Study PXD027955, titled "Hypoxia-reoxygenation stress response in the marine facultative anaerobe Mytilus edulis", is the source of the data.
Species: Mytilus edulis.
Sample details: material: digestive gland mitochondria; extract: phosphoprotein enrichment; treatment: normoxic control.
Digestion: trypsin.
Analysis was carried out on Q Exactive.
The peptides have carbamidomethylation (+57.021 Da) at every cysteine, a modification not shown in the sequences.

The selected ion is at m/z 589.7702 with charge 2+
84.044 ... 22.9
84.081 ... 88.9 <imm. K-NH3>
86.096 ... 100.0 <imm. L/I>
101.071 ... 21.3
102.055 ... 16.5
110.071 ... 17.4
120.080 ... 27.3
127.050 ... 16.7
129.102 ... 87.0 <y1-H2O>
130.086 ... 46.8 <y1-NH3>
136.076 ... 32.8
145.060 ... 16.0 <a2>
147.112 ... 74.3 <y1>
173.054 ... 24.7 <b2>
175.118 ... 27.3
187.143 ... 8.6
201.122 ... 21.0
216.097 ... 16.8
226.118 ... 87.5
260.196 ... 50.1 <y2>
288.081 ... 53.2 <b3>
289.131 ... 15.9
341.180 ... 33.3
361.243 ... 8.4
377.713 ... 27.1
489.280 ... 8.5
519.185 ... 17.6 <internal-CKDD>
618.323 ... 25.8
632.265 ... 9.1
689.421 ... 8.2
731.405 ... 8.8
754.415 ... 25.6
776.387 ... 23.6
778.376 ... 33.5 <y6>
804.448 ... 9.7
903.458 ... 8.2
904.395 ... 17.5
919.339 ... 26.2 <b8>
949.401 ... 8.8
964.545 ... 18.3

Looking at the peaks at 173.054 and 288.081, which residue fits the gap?
Between the peaks lies a gap of 115.027, matching aspartate (D), for which the residue mass is 115.027.

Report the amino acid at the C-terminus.
Lysine, written K.

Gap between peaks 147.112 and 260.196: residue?
The distance between the peaks is 113.084, which fits the residue mass of leucine or isoleucine (L/I), 113.084.

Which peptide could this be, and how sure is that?
N(deam)GDICKDDLK
ID confidence: 0.95

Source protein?
BPHL (MEDL_25246, A0A8S3RQD6), residues 247 to 256.